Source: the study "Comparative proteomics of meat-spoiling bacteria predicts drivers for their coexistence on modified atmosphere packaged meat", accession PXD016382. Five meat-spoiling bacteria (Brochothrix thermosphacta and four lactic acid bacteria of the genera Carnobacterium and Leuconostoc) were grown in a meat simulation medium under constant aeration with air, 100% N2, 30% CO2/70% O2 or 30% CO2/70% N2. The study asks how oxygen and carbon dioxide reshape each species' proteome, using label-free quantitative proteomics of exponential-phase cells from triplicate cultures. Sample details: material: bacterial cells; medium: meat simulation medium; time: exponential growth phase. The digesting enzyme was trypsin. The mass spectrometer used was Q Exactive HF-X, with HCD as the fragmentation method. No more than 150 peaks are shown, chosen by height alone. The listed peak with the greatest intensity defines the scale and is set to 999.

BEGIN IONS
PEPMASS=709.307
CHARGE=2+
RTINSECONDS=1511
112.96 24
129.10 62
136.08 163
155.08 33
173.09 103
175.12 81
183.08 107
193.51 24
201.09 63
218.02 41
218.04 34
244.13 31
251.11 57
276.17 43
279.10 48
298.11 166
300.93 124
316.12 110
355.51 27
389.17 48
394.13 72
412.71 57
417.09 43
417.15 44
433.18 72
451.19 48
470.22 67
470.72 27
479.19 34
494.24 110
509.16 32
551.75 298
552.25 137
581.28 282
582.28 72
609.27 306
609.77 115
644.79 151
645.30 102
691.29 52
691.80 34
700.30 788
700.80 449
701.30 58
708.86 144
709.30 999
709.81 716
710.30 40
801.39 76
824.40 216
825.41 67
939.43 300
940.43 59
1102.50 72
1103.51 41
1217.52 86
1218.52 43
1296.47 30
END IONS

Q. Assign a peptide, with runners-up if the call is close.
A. EADYDDKSSMTR
P(correct): 99%
Other possibilities: none found

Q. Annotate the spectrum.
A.
y1	175.12
y2	276.17
y4	494.24
y5	581.28
y7	824.40
y7++	412.71
y8	939.43
y8++	470.22
y9	1102.50
y9++	551.75
y10	1217.52
y10++	609.27
y11++	644.79
b2	201.09
b3	316.12
b2-H2O	183.08
b3-H2O	298.11
a2	173.09
precursor-H2O++	700.30
DK internal	244.13
DY-CO internal	251.11
DY internal	279.10
DYD internal	394.13
DYDD internal	509.16
Imm-Y	136.08
y8++ isotope	470.72
y9++ isotope	552.25
y5 isotope	582.28
y10++ isotope	609.77
precursor-H2O++ isotope	700.80
precursor-H2O++ 2nd isotope	701.30
y7 isotope	825.41
y8 isotope	940.43
y9 isotope	1103.51
y10 isotope	1218.52

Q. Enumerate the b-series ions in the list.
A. b2 and b3.

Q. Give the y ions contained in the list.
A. y1, y2, y4, y5, y7, y8, y9, y10 and y11.

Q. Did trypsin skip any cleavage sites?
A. Yes; the enzyme missed 1, after K7.